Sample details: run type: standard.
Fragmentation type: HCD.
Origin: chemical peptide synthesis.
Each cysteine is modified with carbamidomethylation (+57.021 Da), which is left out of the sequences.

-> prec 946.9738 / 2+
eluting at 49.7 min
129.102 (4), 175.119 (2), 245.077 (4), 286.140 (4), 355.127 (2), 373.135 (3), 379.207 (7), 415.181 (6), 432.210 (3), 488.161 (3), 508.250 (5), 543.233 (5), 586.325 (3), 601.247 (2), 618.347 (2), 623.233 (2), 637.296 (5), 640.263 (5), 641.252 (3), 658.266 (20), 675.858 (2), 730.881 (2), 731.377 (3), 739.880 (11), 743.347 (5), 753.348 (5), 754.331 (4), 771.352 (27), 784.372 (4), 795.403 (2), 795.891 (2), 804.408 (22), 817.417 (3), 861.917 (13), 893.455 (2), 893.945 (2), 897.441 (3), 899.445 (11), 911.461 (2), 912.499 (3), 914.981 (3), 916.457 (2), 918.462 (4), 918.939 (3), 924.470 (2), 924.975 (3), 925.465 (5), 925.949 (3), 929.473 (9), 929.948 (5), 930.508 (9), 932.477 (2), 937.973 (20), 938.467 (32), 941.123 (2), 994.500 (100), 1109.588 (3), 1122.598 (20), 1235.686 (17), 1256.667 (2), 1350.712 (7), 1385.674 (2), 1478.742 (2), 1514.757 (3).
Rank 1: GLDEQDLKPLFEEFGR [very high, 99%]
PTMs: none; Elemental formula: C85H129N21O28; Monoisotopic mass: 1891.9316 Da; Precursor mass error: +0.8 ppm; Measured neutral mass: 1891.933 Da; Order not fixed by the main ion series: F14-G15
Fragment ions: 994.500 (y8); 938.467 (parent-NH3²⁺); 771.352 (b7); 804.408 (y13²⁺); 1122.598 (y9); 937.973 (parent-H2O²⁺); 658.266 (b6); 1235.686 (y10); 861.917 (y14²⁺); 739.880 (y12²⁺); 899.445 (b8); 379.207 (y3); 1350.712 (y11); 415.181 (b4); 508.250 (y4); 640.263 (b6-H2O); 637.296 (y5); 543.233 (b5); 753.348 (b7-H2O); 784.372 (y6); 918.462 (y15²⁺); 286.140 (b3); 245.077 (int(DE)); 754.331 (b7-NH3); 488.161 (int(DEQD)); 731.377 (y12-NH3²⁺); 1514.757 (b13); 373.135 (int(DEQ)); 897.441 (y7); 641.252 (b6-NH3); 1109.588 (b10); 175.119 (y1); 1385.674 (b12); 795.403 (y13-H2O²⁺); 618.347 (y10²⁺); 1478.742 (y12); 355.127 (int(DEQ-H2O)); 795.891 (y13-NH3²⁺); 730.881 (y12-H2O²⁺); 1256.667 (b11); 675.858 (y11²⁺)